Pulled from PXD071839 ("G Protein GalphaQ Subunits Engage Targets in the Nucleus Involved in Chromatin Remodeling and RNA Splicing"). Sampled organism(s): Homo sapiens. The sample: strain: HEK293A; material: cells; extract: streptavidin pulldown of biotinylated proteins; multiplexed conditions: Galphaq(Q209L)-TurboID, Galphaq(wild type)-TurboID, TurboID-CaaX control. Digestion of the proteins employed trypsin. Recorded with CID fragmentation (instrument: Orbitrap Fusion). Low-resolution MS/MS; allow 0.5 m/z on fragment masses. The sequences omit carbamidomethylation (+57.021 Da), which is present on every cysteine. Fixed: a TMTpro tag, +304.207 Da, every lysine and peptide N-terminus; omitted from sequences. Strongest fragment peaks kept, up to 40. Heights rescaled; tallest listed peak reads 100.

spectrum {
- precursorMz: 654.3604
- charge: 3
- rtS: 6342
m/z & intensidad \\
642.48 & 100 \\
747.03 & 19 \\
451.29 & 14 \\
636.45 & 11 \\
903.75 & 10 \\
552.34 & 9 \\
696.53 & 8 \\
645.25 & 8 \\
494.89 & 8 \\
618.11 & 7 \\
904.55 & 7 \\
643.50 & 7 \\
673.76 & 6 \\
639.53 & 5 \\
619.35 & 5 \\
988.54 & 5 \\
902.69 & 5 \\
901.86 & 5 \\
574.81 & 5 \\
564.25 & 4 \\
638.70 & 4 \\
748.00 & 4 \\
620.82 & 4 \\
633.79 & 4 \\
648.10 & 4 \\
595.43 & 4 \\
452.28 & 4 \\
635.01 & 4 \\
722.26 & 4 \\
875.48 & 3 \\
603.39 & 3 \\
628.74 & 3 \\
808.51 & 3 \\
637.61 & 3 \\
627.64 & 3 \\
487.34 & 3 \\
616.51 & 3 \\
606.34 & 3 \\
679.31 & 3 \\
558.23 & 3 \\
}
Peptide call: LCTPVICSSSTK
How sure: 90%
Calculated mass: 1960.0619 Da; Intensity explained: 23%; Cleavages seen: 6 of 11; Protein: Coiled-coil domain-containing protein 14 (CCDC14, Q49A88); Location: 825-836; Protein's organism: Homo sapiens; Observed mass: 1960.059 Da; Order not shown by the fragments: L1-T3, P4-V5, C7-S9
Peak labels: 747.03 [b11-H2O 2+], 451.29 [y1], 552.34 [y2], 696.53 [b10-H2O 2+], 639.53 [y3], 988.54 [b6], 452.28 [y1 isotope], 875.48 [b5], 487.34 [y6 2+], 679.31 [b3]